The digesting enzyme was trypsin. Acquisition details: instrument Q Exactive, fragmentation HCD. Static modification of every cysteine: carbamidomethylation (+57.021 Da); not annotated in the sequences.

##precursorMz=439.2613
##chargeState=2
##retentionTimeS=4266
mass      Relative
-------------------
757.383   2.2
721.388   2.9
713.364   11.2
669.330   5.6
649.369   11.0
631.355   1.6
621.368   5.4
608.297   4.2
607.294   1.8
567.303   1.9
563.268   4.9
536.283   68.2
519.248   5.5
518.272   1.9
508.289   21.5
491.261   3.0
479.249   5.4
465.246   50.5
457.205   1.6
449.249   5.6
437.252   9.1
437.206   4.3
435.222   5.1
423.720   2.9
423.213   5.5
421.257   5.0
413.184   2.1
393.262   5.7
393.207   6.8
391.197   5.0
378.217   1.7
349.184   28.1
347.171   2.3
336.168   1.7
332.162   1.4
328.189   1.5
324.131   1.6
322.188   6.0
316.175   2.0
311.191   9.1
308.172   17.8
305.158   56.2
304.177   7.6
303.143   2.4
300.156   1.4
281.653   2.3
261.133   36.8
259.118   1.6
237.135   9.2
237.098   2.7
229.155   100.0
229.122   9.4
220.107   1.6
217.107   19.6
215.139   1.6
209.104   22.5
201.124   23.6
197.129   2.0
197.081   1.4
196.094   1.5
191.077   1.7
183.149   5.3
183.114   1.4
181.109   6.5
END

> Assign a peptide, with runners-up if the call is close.
DLVHAIPL (confidence 90%)

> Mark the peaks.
{"229.155": "y2+", "536.283": "b5+", "465.246": "b4+", "201.124": "a2+", "209.104": "int HA", "508.289": "a5+", "308.172": "int VHA", "649.369": "b6+", "229.122": "b2+", "237.135": "int VH", "437.252": "a4+", "181.109": "int HA-CO", "322.188": "int HAI", "421.257": "int LVHA", "518.272": "b5-H2O+", "631.355": "b6-H2O+", "328.189": "b3+"}

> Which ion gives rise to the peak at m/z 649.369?
The m/z 649.369 peak is b6+, meaning the first 6 residues (DLVHAI), charge 1+.

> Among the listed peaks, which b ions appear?
b2, b3, b4, b5 and b6.

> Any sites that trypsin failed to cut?
No site was missed.